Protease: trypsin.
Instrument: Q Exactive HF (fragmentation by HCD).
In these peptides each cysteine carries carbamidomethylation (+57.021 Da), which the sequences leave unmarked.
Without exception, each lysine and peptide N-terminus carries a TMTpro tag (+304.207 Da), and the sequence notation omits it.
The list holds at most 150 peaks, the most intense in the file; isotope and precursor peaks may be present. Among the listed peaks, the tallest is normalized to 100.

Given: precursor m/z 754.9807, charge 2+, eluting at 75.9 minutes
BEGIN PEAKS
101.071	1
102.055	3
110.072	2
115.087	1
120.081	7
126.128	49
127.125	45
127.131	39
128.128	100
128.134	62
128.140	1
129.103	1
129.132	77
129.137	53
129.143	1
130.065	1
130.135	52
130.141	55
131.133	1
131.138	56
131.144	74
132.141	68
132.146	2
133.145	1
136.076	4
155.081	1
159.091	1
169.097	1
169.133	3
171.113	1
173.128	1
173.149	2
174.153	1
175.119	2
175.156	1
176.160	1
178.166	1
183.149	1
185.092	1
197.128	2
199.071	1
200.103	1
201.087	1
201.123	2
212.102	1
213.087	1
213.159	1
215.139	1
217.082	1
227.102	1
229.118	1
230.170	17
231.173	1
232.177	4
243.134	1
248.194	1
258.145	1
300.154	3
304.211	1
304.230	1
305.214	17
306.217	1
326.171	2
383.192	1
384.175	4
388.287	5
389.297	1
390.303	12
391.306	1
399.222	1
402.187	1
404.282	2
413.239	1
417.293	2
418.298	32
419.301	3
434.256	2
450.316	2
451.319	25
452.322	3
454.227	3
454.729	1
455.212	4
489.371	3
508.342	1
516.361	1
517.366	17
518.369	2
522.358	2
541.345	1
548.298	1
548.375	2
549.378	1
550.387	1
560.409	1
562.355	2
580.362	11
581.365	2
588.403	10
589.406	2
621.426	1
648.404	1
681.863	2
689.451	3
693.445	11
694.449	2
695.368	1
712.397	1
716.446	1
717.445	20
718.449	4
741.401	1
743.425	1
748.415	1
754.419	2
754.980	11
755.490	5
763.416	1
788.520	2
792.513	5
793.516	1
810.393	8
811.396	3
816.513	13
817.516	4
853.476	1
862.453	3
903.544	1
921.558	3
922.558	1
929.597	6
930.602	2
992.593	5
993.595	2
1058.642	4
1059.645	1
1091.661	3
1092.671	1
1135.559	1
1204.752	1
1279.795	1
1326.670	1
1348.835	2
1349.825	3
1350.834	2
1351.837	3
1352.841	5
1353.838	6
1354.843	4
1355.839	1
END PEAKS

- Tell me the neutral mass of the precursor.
  Evaluating 2 × (m/z − 1.00728) gives 1507.947 Da.

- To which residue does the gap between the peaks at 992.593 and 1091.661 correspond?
  The interval measures 99.068 and matches valine (V), residue mass 99.068.

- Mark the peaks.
  102.055 (imm E); 126.128 (reporter); 127.125 (reporter); 127.131 (reporter); 128.128 (reporter); 128.134 (reporter); 128.140 (reporter); 129.132 (reporter); 129.137 (reporter); 129.143 (reporter); 130.135 (reporter); 130.141 (reporter); 131.133 (reporter); 131.138 (reporter); 131.144 (reporter); 132.141 (reporter); 132.146 (reporter); 133.145 (reporter); 171.113 (int. VA); 201.087 (int. AE); 201.123 (int. EV-28); 213.159 (int. VL); 215.139 (int. LE-28); 229.118 (int. EV); 243.134 (int. LE); 300.154 (int. VAE); 305.214 (tag ion); 306.217 (tag ion+i); 390.303 (a1); 391.306 (a1+i); 399.222 (int. VAEV); 413.239 (int. AEVL); 418.298 (b1); 419.301 (b1+i); 451.319 (y1); 452.322 (y1+i); 489.371 (a2); 517.366 (b2); 518.369 (b2+i); 560.409 (a3); 562.355 (y2-18); 580.362 (y2); 581.365 (y2+i); 588.403 (b3); 589.406 (b3+i); 689.451 (a4); 693.445 (y3); 694.449 (y3+i); 717.445 (b4); 718.449 (b4+i); 754.980 (precursor^2); 788.520 (a5); 792.513 (y4); 793.516 (y4+i); 816.513 (b5); 817.516 (b5+i); 903.544 (y5-18); 921.558 (y5); 922.558 (y5+i); 929.597 (b6); 930.602 (b6+i); 992.593 (y6); 993.595 (y6+i); 1058.642 (b7); 1059.645 (b7+i); 1091.661 (y7); 1092.671 (y7+i)

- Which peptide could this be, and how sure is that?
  {"LVAEVLEK": "very strong"}

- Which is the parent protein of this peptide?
  Aldehyde dehydrogenase family 7 member B4 (ALDH7B4, Q9SYG7), residues 203 to 210.

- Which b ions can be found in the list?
  b1, b2, b3, b4, b5, b6 and b7.

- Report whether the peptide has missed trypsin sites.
  Missed cleavages: none.